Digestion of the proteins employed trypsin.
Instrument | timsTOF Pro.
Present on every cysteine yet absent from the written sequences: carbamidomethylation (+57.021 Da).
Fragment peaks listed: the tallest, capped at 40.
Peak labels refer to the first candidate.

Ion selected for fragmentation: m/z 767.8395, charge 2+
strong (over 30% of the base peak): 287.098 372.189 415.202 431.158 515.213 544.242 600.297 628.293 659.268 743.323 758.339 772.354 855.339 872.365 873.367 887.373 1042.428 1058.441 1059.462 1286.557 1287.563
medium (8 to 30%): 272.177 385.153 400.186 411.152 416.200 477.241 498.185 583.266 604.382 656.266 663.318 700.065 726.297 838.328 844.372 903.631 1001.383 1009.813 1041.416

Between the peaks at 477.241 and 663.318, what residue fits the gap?
Gap 186.077: tryptophan (W), residue mass 186.079.

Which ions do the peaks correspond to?
y_4 at 477.241; y_5 at 663.318; b_3 at 287.098; b_4 at 400.186; b_5 at 515.213; b_6 at 628.293; b_7 at 743.323; b_8 at 872.365; b_9 at 1058.441; b_11 at 1286.557; b_5-NH3 at 498.185; b_7-NH3 at 726.297; b_8-NH3 at 855.339; b_9-NH3 at 1041.416; a_4 at 372.189; a_6 at 600.297; a_8 at 844.372; DEW internal at 431.158; LDEW internal at 544.242; b_11+i at 1287.563

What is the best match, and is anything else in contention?
DGNIDLDEWLDVM
Confidence: 99%

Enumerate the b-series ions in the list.
b3, b4, b5, b6, b7, b8, b9 and b11.

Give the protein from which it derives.
EF-hand domain-containing protein (EDS130_LOCUS27427, A0A814Z5A9, Adineta ricciae), residues 81 to 93; number of other genes with the same peptide: 8.